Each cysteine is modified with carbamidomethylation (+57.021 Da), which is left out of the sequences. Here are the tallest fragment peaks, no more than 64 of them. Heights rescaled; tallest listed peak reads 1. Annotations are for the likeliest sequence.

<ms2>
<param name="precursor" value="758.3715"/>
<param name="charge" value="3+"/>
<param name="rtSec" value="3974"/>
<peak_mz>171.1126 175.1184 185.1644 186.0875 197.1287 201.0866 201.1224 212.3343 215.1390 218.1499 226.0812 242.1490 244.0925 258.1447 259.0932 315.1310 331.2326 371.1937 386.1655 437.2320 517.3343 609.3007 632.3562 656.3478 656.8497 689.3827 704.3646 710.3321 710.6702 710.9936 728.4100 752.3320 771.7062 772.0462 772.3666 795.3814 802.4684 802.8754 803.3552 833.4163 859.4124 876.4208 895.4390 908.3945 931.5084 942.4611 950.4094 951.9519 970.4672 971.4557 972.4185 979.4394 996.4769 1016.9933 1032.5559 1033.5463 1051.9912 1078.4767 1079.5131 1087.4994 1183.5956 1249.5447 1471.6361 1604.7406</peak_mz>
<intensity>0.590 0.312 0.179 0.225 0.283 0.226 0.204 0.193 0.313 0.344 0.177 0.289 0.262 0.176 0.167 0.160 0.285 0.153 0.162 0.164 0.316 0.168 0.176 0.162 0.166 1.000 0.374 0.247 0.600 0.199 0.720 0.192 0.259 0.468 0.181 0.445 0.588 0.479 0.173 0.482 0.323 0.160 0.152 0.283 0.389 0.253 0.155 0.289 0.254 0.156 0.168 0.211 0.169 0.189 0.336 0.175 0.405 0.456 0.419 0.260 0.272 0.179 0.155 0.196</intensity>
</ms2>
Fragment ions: y2 +AK (218.1499), y3 +L (331.2326), y5 +SV (517.3343), y6 +D (632.3562), y7 +G (689.3827), y8 +I (802.4684), y9 +E (931.5084), y10 +T (1032.5559), y13^2 +SD[Cation:Na]Y (710.3321), y15 +GQ (1604.7406), y15^2 (802.8754), y16^2 +I (859.4124), y18^2 +NA (951.9519), y20^2 +AE (1051.9912), y21^2 +A (1087.4994), b2 +VA (171.1126), b3 +A (242.1490), b4 +E (371.1937), b11 (1078.4767), b14 +YTE (1471.6361), y2-17 (201.1224), internal NA (186.0875), internal AE (201.0866), internal EN-18 (226.0812), internal EN (244.0925), internal AEN (315.1310), internal AAEN (386.1655)
Peptide: VAAENAIGQSDYTEIGDSVLAK + a sodium ion in place of a proton (+21.982 Da) (site open)
Chance of being right: 90%
Precursor neutral mass: 2272.093 Da

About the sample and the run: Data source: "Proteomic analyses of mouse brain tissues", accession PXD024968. Sample organism: Mus musculus. Proteolysis was carried out with trypsin. Spectra from Q Exactive HF, fragmentation method HCD.